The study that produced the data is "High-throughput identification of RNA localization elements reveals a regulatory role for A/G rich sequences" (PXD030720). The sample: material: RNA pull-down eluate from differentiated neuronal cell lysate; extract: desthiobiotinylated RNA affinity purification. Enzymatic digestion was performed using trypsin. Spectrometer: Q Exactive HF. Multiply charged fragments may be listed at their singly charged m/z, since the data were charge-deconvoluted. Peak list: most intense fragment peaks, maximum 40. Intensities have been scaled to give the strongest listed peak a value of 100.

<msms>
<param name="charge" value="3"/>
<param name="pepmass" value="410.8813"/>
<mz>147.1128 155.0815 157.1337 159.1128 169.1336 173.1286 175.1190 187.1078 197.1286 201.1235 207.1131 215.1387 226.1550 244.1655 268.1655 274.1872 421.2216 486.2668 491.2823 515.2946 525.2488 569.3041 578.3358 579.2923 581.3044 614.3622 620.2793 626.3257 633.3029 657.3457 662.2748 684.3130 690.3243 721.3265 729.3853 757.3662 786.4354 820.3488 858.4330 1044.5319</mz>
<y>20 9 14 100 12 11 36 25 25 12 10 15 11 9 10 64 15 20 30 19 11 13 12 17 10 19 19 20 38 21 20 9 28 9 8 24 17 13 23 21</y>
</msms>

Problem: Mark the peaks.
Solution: 159.1128 [a2], 175.1190 [y1], 187.1078 [b2], 274.1872 [y2], 486.2668 [y4], 614.3622 [y5], 729.3853 [y6], 858.4330 [y7], 1044.5319 [y9]

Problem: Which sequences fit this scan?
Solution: SVSVEDKPDVR
Certainty: 99%